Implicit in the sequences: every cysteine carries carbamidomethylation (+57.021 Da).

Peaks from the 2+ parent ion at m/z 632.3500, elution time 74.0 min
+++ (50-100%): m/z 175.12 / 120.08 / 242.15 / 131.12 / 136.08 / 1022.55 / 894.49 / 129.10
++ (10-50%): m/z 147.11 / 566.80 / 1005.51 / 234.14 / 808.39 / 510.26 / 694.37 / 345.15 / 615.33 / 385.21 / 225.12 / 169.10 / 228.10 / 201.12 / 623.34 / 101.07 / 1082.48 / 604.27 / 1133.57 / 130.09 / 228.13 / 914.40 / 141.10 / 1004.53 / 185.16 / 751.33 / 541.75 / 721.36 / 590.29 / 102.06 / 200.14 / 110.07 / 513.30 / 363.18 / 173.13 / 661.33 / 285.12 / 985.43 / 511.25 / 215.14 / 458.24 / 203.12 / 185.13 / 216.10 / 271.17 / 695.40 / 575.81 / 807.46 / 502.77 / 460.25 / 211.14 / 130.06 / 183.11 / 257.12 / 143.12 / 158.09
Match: LQQSLALFESK
Match probability: 99%
Modifications: none | Precursor error: -1.3 ppm | Share of listed intensity explained: 46% | Bonds covered: 10 of 10 | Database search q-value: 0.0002 | Protein: Ribosomal RNA-processing protein 8 (AXG93_812s1040, A0A176VXR0) | Residues whose order the peaks leave open: none
Peak assignments: y1 147.11 | y2 234.14 | y3 363.18 | y4 510.26 | y5 623.34 | y6 694.37 | y7 807.46 | y8 894.49 | y9 1022.55 | y10^2+ 575.81 | b2 242.15 | y1-18 129.10 | y1-17 130.09 | y9-18 1004.53 | y9-17 1005.51 | y9-18^2+ 502.77 | y10-17 1133.57 | y10-18^2+ 566.80 | b2-17 225.12 | imm(Q) 101.07 | imm(E) 102.06 | imm(F) 120.08

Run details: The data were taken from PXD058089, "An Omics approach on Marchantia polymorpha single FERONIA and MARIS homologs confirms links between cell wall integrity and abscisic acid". Sample species: Marchantia polymorpha. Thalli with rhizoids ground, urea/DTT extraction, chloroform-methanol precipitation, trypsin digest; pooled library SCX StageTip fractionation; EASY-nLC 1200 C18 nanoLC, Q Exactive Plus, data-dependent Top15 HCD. Experimental condition: run type: fraction series; material: thallus with rhizoids; pooled conditions: Tak-1, Tak-2, Mpfer-1, Mpmri-1; extract: strong cation exchange fractionation; fraction: SCX fraction 7. Digested with trypsin. MS instrument: Q Exactive Plus | fragmentation: HCD.